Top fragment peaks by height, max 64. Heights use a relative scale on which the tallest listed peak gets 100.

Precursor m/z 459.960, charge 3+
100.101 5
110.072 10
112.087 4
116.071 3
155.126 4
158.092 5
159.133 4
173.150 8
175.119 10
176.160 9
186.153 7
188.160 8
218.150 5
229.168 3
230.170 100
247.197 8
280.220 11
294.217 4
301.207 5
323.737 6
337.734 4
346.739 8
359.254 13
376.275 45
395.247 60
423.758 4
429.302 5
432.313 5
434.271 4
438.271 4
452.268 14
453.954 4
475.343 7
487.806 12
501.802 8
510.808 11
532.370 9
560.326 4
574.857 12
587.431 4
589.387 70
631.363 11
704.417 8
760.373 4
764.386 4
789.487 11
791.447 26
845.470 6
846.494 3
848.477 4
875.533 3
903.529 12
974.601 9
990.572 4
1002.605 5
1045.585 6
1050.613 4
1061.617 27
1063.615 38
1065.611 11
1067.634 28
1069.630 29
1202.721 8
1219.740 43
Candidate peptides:
- (+229.16)-K(+229.16)SDGGVK(+229.16): 99%
Modifications: a TMT 6/10/11-plex tag on the N-terminus, a TMT 6/10/11-plex tag on K1 and a TMT 6/10/11-plex tag on K7; Calculated mass: 1376.8596 Da; Intensity explained: 49%; Backbone bonds with an ion: 6 of 6; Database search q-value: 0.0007; Protein match: Calcium/calmodulin-dependent protein kinase type II subunit gamma (CAMK2G, Q13555); Observed mass: 1376.858 Da; Stretches of unproven order: none
Explained peaks: 376.275 = y1 +K(+229.16); 475.343 = y2 +V; 532.370 = y3 +G; 589.387 = y4 +G; 704.417 = y5 +D; 791.447 = y6 +S; 587.431 = b1 +(+229.16)-K(+229.16); 294.217 = b1^2; 337.734 = b2^2 +S; 789.487 = b3 +D; 395.247 = b3^2; 423.758 = b4^2 +G; 903.529 = b5 +G; 452.268 = b5^2; 1002.605 = b6 +V; 501.802 = b6^2; 875.533 = a5; 974.601 = a6; 453.954 = precursor-H2O^3; 230.170 = whole tag

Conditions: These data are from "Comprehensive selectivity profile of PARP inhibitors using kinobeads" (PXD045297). Material from Homo sapiens was analysed. Experimental condition: material: lysate mix of HEK293, K-562, HepG2 cells and placenta; method: kinobeads pull-down, TMT labelled. Digestion of the proteins employed trypsin.